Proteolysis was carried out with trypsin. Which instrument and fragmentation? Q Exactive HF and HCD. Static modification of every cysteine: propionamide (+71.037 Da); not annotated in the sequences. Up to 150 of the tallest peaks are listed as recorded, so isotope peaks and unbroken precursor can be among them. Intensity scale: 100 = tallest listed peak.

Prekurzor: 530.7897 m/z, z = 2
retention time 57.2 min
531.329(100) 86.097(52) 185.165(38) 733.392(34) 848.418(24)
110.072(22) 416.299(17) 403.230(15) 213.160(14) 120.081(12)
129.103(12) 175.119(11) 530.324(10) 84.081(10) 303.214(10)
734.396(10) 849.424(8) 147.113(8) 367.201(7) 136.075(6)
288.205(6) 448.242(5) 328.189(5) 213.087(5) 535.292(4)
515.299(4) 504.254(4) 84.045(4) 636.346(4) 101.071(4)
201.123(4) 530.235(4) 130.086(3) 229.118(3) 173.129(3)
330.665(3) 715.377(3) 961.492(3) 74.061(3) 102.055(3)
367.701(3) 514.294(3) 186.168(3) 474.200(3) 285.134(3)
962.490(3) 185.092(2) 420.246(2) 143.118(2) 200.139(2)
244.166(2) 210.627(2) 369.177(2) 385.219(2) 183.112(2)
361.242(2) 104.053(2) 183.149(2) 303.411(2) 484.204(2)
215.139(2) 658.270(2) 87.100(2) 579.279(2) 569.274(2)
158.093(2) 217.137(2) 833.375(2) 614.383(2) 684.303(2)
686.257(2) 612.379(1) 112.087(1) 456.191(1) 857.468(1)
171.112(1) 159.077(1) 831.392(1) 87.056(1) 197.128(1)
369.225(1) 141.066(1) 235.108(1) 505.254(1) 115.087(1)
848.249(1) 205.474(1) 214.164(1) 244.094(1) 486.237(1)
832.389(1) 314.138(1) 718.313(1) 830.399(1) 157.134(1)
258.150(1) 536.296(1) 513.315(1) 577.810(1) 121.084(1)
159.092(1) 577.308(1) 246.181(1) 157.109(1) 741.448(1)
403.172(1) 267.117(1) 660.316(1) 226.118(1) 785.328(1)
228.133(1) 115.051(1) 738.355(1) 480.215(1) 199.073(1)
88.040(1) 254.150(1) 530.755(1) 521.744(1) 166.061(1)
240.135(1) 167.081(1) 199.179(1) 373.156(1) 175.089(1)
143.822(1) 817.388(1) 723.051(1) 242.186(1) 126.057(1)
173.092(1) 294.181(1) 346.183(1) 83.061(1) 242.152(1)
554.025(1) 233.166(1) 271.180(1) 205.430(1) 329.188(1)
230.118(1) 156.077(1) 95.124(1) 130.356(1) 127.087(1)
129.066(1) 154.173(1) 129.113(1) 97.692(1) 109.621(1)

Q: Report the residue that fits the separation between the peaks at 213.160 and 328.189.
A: Gap: 115.029 | Match: aspartate (D) | Residue mass: 115.027

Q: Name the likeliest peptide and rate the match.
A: VLDPTCTIK (confidence 0.99)

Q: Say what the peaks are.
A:
86.097 imm(L/I)
185.165 a2
733.392 y6
848.418 y7
213.160 b2
129.103 y1-H2O
84.081 imm(K-NH3)
734.396 y6 13C
849.424 y7 13C
147.113 y1
367.201 y6++
328.189 b3
213.087 int(DP)
535.292 y4
636.346 y5
201.123 int(LD-CO)
130.086 y1-NH3
229.118 int(LD)
715.377 y6-H2O
961.492 y8
74.061 imm(T)
367.701 y6++ 13C
186.168 a2 13C
474.200 int(PTCT)
962.490 y8 13C
185.092 int(DP-CO)
361.242 y3
215.139 int(TI)
87.100 imm(L/I) 13C
831.392 y7-NH3
197.128 int(TI-H2O)
214.164 b2 13C
832.389 y7-NH3 13C
314.138 int(DPT)
830.399 y7-H2O
536.296 y4 13C
88.040 imm(D)
373.156 int(PTC)
242.186 y2-H2O